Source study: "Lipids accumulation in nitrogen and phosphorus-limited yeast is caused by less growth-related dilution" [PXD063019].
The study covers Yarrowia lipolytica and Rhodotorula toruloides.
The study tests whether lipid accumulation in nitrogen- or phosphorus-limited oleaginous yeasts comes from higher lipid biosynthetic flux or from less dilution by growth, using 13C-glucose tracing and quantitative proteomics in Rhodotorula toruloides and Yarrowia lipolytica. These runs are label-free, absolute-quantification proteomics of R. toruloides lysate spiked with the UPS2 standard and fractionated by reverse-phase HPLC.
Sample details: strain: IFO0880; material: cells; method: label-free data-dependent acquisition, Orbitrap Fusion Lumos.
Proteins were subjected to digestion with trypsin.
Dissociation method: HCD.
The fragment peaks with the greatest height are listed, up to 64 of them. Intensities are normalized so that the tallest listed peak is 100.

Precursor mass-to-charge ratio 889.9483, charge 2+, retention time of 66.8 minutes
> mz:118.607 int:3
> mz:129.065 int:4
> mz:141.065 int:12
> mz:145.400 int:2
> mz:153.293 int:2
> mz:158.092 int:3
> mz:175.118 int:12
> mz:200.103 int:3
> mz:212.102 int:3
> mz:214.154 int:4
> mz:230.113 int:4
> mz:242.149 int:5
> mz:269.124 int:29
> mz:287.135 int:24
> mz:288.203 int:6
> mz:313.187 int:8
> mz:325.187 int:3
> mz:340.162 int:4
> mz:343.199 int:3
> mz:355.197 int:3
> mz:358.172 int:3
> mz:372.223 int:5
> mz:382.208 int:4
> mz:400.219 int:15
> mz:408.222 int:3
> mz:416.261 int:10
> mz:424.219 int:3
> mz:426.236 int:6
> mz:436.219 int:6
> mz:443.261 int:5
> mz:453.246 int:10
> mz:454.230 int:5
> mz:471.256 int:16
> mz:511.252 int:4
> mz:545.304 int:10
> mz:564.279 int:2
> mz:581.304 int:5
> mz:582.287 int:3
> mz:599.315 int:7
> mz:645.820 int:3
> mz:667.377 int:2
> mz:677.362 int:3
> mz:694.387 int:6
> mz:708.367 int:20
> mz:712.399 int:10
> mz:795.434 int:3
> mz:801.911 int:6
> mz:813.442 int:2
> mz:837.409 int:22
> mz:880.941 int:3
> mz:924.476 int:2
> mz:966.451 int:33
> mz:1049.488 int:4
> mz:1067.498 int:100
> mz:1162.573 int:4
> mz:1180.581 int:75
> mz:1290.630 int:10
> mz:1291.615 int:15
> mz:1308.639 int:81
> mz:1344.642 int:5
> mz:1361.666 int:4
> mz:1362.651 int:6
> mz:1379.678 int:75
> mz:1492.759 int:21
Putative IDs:
1. GTQLAQLTEEYEQIR (99%)
Calculated monoisotopic mass: 1777.8846 Da
Precursor error: -1.5 ppm
Share of listed intensity explained: 93%
Backbone bonds with an ion: 12 of 14
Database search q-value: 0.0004
Residues whose order the peaks leave open: G1-Q3
Annotated peaks:
m/z 175.118: y1
m/z 288.203: y2
m/z 416.261: y3
m/z 545.304: y4
m/z 708.367: y5
m/z 837.409: y6
m/z 966.451: y7
m/z 1067.498: y8
m/z 1180.581: y9
m/z 1308.639: y10
m/z 1379.678: y11
m/z 1492.759: y12
m/z 287.135: b3
m/z 400.219: b4
m/z 471.256: b5
m/z 599.315: b6
m/z 712.399: b7
m/z 813.442: b8
m/z 158.092: y1-NH3
m/z 1049.488: y8-H2O
m/z 1162.573: y9-H2O
m/z 1290.630: y10-H2O
m/z 1291.615: y10-NH3
m/z 645.820: y10-H2O++
m/z 1361.666: y11-H2O
m/z 1362.651: y11-NH3
m/z 801.911: y13-H2O++
m/z 141.065: b2-H2O
m/z 269.124: b3-H2O
m/z 382.208: b4-H2O
m/z 453.246: b5-H2O
m/z 454.230: b5-NH3
m/z 581.304: b6-H2O
m/z 582.287: b6-NH3
m/z 694.387: b7-H2O
m/z 795.434: b8-H2O
m/z 924.476: b9-H2O
m/z 372.223: a4
m/z 443.261: a5
m/z 880.941: prec-H2O++
m/z 200.103: int(AQ)
m/z 212.102: int(TQ-H2O)
m/z 214.154: int(QL-CO)
m/z 230.113: int(TQ)
m/z 242.149: int(QL)
m/z 313.187: int(QLA)
m/z 325.187: int(TQL-H2O)
m/z 343.199: int(TQL)